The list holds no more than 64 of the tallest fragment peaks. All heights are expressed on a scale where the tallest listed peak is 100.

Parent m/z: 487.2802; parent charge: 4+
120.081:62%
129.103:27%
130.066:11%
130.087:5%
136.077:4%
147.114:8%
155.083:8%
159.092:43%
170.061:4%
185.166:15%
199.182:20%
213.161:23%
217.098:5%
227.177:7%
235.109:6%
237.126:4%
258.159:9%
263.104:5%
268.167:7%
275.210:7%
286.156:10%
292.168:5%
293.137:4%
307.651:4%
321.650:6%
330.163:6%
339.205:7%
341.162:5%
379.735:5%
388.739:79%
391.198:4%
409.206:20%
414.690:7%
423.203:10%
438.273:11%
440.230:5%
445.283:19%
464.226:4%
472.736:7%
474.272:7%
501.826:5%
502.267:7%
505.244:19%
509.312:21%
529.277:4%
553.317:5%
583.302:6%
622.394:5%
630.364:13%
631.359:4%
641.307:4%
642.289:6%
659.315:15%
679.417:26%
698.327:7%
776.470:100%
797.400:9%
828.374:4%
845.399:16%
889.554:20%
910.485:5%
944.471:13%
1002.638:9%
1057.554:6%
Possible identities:
- FDKNPGWVILPGLAYKK [secure, 99%]
Formula: C95H144N22O22
Monoisotopic mass: 1945.0826 Da
Backbone bonds with an ion: 14 of 16
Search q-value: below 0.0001
From protein: Indolepyruvate oxidoreductase subunit IorA (SAMN02745219_00227, A0A1M6APK7)
Position in protein: 190-206
Annotation:
120.081:62% immonium F
129.103:27% y1-H2O
130.066:11% n/a
130.087:5% y1-NH3
136.077:4% immonium Y
147.114:8% y1
155.083:8% internal PG
159.092:43% immonium W
170.061:4% n/a
185.166:15% internal VI-CO
199.182:20% internal IL-CO
213.161:23% internal VI
217.098:5% n/a
227.177:7% internal IL
235.109:6% a2
237.126:4% n/a
258.159:9% internal WV-CO
263.104:5% b2
268.167:7% internal LPG
275.210:7% y2
286.156:10% internal WV
292.168:5% internal YK
293.137:4% b5-NH3^2
307.651:4% n/a
321.650:6% b6-NH3^2
330.163:6% b6^2
339.205:7% internal PGLA
341.162:5% internal PGW
379.735:5% n/a
388.739:79% y7^2
391.198:4% b3
409.206:20% n/a
414.690:7% b7-NH3^2
423.203:10% b7^2
438.273:11% y3
440.230:5% internal PGWV
445.283:19% y8^2
464.226:4% b8-NH3^2
472.736:7% b8^2
474.272:7% n/a
501.826:5% y9^2
502.267:7% internal PGLAY
505.244:19% b4
509.312:21% y4
529.277:4% b9^2
553.317:5% internal PGWVI
583.302:6% n/a
622.394:5% y5
630.364:13% internal PGLAYK
631.359:4% n/a
641.307:4% b6-H2O
642.289:6% b6-NH3
659.315:15% b6
679.417:26% y6
698.327:7% n/a
776.470:100% y7
797.400:9% n/a
828.374:4% b7-NH3
845.399:16% b7
889.554:20% y8
910.485:5% n/a
944.471:13% b8
1002.638:9% y9
1057.554:6% b9

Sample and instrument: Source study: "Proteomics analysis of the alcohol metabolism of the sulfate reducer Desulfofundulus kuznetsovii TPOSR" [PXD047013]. Organism(s): Desulfofundulus sp. TPOSR. Proteins were subjected to digestion with trypsin. MS/MS on Orbitrap Exploris 480, fragmentation by HCD.